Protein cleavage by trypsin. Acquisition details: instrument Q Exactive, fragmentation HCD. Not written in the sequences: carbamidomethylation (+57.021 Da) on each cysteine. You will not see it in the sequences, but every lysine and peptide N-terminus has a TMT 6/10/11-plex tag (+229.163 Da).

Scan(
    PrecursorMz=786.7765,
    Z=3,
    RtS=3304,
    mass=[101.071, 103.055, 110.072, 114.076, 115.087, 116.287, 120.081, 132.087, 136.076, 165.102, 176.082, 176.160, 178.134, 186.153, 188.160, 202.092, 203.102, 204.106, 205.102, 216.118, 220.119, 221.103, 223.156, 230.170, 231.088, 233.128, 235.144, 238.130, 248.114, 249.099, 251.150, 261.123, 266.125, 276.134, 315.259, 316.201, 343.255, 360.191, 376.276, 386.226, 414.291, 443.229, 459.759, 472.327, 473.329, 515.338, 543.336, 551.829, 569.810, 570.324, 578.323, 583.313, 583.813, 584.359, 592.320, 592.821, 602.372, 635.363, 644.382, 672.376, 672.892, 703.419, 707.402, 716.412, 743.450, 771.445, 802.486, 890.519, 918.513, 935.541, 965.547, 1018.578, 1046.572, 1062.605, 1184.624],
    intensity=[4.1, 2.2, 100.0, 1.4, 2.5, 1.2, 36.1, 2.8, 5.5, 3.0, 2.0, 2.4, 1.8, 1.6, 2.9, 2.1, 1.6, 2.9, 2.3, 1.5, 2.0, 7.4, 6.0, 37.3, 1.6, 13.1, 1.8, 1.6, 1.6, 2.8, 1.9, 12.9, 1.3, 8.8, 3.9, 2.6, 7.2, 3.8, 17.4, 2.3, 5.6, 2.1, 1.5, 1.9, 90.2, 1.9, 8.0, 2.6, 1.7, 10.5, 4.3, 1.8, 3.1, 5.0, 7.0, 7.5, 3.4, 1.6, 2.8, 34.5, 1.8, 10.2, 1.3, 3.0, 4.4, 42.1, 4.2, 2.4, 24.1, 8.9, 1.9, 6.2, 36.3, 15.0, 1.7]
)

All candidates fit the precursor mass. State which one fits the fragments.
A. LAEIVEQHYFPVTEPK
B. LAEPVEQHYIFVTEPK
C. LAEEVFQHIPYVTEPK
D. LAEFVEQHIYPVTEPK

Candidate C. Series b and y, matched ions: 8 for A, 8 for B, 15 for C and 12 for D.

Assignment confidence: 99%
Matched peaks: Q immonium (101.071); H immonium (110.072); F immonium (120.081); Y immonium (136.076); HI-CO internal (223.156); intact tag (230.170); PY-CO internal (233.128); QH-CO internal (238.130); HI internal (251.150); PY internal (261.123); QH internal (266.125); FQ internal (276.134); a1+ (315.259); b1+ (343.255); PYV internal (360.191); y1+ (376.276); b2+ (414.291); y2+ (473.329); a3+ (515.338); b3+ (543.336); b8-H2O++ (583.313); y3-H2O+ (584.359); b8++ (592.320); b8++ M+1 (592.821); y3+ (602.372); a4+ (644.382); b4+ (672.376); y4+ (703.419); a5+ (743.450); b5+ (771.445); y5+ (802.486); a6+ (890.519); b6+ (918.513); y6+ (965.547); a7+ (1018.578); b7+ (1046.572); y7+ (1062.605)